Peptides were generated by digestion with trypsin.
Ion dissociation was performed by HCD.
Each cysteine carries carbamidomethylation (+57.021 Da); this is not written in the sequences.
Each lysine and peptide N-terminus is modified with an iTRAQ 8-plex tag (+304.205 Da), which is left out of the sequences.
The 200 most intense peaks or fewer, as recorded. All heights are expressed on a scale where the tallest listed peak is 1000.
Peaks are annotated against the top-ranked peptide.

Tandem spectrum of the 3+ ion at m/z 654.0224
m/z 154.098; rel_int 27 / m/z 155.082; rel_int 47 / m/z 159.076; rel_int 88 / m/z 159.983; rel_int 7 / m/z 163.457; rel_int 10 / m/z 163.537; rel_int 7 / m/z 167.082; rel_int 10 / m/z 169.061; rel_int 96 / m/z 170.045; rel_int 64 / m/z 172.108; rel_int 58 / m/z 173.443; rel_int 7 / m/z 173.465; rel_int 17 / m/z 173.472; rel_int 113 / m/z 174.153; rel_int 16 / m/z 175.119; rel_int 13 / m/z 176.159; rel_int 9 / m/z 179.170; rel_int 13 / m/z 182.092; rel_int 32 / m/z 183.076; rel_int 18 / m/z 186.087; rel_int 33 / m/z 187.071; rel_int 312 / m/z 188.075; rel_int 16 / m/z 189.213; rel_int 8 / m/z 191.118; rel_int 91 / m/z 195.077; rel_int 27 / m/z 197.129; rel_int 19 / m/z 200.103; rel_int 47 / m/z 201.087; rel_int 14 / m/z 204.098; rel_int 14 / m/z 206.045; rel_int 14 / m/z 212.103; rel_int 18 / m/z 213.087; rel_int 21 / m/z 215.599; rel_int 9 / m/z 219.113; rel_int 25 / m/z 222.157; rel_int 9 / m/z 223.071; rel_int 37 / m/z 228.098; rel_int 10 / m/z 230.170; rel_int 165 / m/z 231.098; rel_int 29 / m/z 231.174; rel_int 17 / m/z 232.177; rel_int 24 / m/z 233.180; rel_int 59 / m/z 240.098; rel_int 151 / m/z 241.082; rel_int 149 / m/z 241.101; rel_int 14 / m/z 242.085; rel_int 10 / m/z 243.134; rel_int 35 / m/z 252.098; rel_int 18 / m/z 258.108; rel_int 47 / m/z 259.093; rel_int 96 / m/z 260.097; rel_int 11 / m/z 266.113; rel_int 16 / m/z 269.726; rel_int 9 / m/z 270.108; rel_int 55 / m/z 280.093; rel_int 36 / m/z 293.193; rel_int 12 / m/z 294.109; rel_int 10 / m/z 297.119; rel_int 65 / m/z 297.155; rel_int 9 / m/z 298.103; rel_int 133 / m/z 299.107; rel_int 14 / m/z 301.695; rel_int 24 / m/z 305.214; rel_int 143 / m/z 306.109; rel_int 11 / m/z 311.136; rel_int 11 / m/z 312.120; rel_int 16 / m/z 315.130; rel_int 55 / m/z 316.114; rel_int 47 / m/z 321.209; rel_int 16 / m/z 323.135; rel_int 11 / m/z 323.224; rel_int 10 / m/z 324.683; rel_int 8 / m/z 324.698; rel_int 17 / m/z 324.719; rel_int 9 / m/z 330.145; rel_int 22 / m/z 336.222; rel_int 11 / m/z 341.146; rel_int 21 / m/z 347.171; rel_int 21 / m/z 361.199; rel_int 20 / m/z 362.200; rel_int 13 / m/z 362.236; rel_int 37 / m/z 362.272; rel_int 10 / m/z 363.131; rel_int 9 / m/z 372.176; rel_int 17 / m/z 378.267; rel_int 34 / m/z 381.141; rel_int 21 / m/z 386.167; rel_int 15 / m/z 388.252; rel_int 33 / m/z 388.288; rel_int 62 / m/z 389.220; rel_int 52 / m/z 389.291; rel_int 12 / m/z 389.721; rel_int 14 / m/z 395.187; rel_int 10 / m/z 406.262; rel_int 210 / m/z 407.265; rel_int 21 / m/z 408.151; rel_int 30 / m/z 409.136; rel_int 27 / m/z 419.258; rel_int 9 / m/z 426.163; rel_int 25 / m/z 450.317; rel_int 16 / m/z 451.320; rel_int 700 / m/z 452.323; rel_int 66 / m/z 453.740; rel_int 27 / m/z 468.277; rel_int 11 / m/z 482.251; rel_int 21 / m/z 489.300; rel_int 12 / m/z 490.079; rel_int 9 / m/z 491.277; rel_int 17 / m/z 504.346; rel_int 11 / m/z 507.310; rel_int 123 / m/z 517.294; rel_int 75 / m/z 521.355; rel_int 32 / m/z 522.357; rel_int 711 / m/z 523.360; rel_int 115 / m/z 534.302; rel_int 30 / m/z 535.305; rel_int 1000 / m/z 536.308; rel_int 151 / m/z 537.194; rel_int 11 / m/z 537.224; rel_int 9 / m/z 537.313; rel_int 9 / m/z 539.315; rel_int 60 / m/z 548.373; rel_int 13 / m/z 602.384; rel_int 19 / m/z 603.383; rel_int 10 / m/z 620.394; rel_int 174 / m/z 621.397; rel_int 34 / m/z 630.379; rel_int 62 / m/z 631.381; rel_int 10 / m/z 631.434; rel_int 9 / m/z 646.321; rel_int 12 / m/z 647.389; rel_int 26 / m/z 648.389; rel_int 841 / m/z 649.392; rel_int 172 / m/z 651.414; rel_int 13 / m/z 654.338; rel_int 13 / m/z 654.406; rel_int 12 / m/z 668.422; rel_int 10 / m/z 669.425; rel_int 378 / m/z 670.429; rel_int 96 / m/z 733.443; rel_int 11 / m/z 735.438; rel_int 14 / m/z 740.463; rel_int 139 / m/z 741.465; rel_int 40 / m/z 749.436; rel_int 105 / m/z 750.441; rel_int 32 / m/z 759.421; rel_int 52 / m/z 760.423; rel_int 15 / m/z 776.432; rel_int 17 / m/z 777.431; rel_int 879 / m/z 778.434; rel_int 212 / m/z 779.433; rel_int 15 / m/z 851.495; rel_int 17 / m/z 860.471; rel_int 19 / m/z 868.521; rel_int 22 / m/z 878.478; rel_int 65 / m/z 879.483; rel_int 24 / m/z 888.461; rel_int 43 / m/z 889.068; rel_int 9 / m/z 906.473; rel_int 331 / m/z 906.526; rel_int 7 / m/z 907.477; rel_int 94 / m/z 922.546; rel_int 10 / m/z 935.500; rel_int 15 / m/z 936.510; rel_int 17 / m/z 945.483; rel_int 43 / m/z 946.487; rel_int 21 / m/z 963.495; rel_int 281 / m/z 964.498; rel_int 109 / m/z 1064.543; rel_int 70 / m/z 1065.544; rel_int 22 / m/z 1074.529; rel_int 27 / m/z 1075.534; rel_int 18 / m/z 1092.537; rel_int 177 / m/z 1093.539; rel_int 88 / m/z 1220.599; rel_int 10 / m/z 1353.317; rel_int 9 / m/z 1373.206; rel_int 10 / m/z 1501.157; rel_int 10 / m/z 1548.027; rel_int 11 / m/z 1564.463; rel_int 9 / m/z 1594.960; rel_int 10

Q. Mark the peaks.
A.
y1 +K	451.320
y2 +A	522.357
y3 +F	669.425
y4 +A	740.463
y5 +Q	868.521
b1 +T	406.262
b2 +E	535.305
b3 +I	648.389
b4 +E	777.431
b5 +E	906.473
b6 +G	963.495
b7 +E	1092.537
b8 +Q	1220.599
y2-H2O	504.346
y3-H2O	651.414
y5-NH3	851.495
b2-H2O	517.294
b3-H2O	630.379
b4-H2O	759.421
b5-H2O	888.461
b6-H2O	945.483
b7-H2O	1074.529
a1	378.267
a2	507.310
a3	620.394
a4	749.436
a5	878.478
a6	935.500
a7	1064.543
int. EG-CO	159.076
int. EG-H2O	169.061
int. QA-CO	172.108
int. EG	187.071
int. AF-CO	191.118
int. QA	200.103
int. AF	219.113
int. EE-CO	231.098
int. EQ-H2O	240.098
int. EE-H2O	241.082
int. EI	243.134
int. EQ	258.108
int. EE	259.093
int. GEQ-H2O	297.119
int. EEG-H2O	298.103
int. GEQ	315.130
int. EEG	316.114
int. QAF	347.171
int. EIE	372.176
int. GEQA	386.167
intact tag	305.214
int. EG isotope	188.075
int. EQ-H2O isotope	241.101
int. EE-H2O isotope	242.085
int. EE isotope	260.097
int. EEG-H2O isotope	299.107
b1 isotope	407.265
y1 isotope	452.323
y2 isotope	523.360
b2 isotope	536.308
b2 2nd isotope	537.313
a3 isotope	621.397
b3-H2O isotope	631.381
b3 isotope	649.392
y3 isotope	670.429
y4 isotope	741.465
a4 isotope	750.441
b4-H2O isotope	760.423
b4 isotope	778.434
b4 2nd isotope	779.433
a5 isotope	879.483
b5 isotope	907.477
a6 isotope	936.510
b6-H2O isotope	946.487
b6 isotope	964.498
a7 isotope	1065.544
b7-H2O isotope	1075.534
b7 isotope	1093.539

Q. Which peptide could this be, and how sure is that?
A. TEIEEGEQAFAK (99%)

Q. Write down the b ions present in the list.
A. b1, b2, b3, b4, b5, b6, b7 and b8.

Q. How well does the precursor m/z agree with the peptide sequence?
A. The theoretical value, m/z 654.0210, yields a relative error of +2.2 ppm.

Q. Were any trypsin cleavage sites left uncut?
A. None present.

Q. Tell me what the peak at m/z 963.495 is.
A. The peak at m/z 963.495 belongs to b6, i.e. the first 6 residues (TEIEEG), charge 1+.